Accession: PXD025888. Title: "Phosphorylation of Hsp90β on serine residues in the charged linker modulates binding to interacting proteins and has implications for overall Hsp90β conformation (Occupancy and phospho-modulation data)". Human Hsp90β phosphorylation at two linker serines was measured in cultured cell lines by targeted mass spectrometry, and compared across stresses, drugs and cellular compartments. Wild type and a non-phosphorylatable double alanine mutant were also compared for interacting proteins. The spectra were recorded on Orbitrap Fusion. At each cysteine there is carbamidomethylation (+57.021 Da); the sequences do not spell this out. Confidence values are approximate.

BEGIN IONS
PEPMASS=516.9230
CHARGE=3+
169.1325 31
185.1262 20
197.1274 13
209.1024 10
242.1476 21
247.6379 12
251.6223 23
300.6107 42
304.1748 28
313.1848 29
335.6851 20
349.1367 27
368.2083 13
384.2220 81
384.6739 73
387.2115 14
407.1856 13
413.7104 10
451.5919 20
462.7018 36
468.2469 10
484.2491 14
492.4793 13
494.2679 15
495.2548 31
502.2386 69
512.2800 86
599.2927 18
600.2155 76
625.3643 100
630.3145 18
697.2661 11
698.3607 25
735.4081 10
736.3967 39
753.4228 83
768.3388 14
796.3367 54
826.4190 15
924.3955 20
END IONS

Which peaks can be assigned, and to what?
[(185.1262, "y1 +R(+10)"), (242.1476, "y2 +G"), (313.1848, "y3 +A"), (384.2220, "y4 +A"), (512.2800, "y5 +Q"), (625.3643, "y6 +L"), (753.4228, "y7 +Q"), (304.1748, "b2 +R(+10)H"), (600.2155, "b4 +T(ph)D"), (300.6107, "b4^2"), (697.2661, "b5 +P"), (349.1367, "b5^2"), (796.3367, "b6 +V"), (924.3955, "b7 +Q"), (462.7018, "b7^2"), (495.2548, "y5-NH3"), (736.3967, "y7-NH3"), (387.2115, "b3-H3PO4"), (502.2386, "b4-H3PO4"), (251.6223, "b4-H3PO4^2"), (599.2927, "b5-H3PO4"), (698.3607, "b6-H3PO4"), (826.4190, "b7-H3PO4"), (413.7104, "b7-H3PO4^2"), (768.3388, "a6"), (169.1325, "int PV-CO"), (197.1274, "int PV")]

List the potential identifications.
R(+10)HT(ph)DPVQLQAAGR(+10), probability 0.99